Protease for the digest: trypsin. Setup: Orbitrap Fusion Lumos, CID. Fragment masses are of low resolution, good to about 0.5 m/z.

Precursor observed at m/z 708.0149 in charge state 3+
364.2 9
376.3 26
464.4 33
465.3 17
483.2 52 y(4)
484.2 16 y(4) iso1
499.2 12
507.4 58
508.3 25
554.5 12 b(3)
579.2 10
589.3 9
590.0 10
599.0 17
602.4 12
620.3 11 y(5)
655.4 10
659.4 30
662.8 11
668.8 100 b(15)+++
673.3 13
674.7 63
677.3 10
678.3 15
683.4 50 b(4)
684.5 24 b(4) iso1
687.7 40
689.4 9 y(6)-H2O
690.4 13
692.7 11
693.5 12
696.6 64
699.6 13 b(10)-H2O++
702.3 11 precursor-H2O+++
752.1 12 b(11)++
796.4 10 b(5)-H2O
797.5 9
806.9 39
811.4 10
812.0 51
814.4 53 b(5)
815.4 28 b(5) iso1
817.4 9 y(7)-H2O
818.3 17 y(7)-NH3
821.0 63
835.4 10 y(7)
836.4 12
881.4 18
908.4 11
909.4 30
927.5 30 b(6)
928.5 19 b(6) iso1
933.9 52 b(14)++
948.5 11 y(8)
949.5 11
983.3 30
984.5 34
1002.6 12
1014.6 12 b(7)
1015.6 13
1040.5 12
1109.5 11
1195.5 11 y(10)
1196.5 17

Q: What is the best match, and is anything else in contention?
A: [TMT6plex]-PVQEMLSC[Carbamidomethyl]LQSHPEHT
Posterior probability: 99%

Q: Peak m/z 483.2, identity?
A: The ion y(4) accounts for m/z 483.2: the last 4 residues (PEHT), charge 1+.

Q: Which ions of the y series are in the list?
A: y4, y5, y7, y8 and y10.